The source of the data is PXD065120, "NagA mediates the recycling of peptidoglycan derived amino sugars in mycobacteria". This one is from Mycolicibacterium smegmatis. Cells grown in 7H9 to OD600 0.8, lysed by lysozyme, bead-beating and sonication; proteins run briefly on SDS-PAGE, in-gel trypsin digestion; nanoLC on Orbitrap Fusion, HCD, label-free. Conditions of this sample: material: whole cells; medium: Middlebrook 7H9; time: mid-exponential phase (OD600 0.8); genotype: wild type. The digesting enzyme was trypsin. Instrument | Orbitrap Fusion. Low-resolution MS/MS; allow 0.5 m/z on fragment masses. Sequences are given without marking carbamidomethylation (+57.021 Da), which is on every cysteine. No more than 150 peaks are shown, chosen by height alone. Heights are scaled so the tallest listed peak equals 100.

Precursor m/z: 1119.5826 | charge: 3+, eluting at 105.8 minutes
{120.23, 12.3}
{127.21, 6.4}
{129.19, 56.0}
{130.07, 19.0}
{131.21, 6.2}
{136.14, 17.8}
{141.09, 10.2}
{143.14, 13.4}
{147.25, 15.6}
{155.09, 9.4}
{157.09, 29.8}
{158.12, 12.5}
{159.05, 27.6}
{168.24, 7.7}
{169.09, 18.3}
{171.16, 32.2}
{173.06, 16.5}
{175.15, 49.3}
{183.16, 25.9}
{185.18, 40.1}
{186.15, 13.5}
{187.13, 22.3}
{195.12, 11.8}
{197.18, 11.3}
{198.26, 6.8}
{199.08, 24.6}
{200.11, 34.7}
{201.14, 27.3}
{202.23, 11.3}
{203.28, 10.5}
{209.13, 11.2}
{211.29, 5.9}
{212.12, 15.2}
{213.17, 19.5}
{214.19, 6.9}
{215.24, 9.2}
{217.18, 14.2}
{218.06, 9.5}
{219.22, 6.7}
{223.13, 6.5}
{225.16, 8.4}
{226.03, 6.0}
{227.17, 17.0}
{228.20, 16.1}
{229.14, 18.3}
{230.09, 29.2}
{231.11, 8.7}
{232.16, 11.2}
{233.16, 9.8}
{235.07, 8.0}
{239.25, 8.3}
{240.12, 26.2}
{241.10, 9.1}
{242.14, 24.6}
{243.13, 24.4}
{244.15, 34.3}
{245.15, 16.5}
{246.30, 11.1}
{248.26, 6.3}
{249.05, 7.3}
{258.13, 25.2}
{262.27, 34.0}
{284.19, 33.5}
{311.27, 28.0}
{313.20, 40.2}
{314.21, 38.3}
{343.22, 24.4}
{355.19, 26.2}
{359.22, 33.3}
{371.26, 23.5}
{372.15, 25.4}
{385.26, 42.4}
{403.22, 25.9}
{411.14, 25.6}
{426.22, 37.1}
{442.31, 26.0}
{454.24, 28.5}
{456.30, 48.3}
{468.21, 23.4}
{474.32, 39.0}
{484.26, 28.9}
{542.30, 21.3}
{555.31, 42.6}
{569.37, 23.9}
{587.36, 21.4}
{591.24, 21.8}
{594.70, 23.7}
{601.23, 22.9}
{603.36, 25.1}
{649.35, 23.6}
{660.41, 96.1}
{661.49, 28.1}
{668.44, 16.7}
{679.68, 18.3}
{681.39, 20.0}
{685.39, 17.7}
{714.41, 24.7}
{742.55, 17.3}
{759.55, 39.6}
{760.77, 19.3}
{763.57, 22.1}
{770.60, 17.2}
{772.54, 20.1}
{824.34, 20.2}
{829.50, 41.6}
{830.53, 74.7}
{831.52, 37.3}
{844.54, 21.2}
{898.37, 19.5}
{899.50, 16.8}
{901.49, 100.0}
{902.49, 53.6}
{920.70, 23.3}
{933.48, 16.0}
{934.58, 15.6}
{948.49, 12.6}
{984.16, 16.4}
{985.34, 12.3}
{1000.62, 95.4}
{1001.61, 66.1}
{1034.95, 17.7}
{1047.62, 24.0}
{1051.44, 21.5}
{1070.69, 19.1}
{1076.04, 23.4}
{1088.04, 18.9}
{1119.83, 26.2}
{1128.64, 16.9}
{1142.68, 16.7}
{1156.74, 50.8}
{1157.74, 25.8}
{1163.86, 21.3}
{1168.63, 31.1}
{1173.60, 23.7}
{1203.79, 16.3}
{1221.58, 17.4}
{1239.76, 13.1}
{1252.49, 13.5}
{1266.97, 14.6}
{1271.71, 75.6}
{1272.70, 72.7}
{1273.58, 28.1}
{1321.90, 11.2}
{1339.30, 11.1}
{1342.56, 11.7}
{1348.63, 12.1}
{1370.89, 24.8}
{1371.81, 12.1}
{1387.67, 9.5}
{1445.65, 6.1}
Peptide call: VALEAALEDKQAFTGAAGDQVDGVVAAVGELVSR
Match probability: 0.99
Monoisotopic mass: 3355.7260 Da
Matched intensity: 36%
Backbone bonds with an ion: 19 of 33
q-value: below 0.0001
Taxon: Mycolicibacterium smegmatis
Neutral mass: 3355.726 Da
Matched peaks: Imm-F 120.23; a2 143.14; b2 171.16; y1 175.15; y2 262.27; b3 284.19; y3-H2O 343.22; y4-H2O or a5 456.30; y4 474.32; b5 484.26; b6 555.31; y5 603.36; y6 660.41; y6 isotope 661.49; b7 668.44; y7 759.55; y8 830.53; y8 isotope 831.52; y9 901.49; y9 isotope 902.49; y10 1000.62; y10 isotope 1001.61; y12 1156.74; y12 isotope 1157.74; b11 1168.63; b12 1239.76; y13 1271.71; y13 isotope 1272.70; y14 1370.89; y14 isotope 1371.81